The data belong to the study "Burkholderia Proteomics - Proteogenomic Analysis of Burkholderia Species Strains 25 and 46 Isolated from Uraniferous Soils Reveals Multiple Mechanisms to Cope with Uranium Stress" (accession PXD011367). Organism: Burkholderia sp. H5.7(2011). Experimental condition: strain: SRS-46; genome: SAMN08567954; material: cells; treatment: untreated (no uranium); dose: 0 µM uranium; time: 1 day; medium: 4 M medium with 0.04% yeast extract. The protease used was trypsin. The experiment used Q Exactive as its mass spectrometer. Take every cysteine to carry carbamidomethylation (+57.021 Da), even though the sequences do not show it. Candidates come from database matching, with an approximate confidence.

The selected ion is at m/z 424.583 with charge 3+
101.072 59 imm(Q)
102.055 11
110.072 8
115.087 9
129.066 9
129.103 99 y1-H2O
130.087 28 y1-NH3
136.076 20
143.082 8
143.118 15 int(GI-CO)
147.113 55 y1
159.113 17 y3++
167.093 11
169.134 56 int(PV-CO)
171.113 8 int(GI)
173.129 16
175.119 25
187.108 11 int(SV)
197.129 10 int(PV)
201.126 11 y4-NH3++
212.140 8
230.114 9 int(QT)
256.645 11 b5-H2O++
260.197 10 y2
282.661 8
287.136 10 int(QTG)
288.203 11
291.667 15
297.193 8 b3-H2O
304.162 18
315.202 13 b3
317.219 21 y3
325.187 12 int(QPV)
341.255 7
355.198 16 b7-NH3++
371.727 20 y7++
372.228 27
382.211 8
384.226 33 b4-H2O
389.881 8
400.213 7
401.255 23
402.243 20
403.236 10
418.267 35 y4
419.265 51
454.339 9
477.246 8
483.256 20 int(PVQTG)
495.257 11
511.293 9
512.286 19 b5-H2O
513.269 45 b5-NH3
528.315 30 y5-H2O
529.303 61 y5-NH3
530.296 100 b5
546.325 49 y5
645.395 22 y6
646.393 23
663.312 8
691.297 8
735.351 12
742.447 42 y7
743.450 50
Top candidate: KSVSQPVQTGIK (0.50); else KSVSQPVQTGLK (0.50)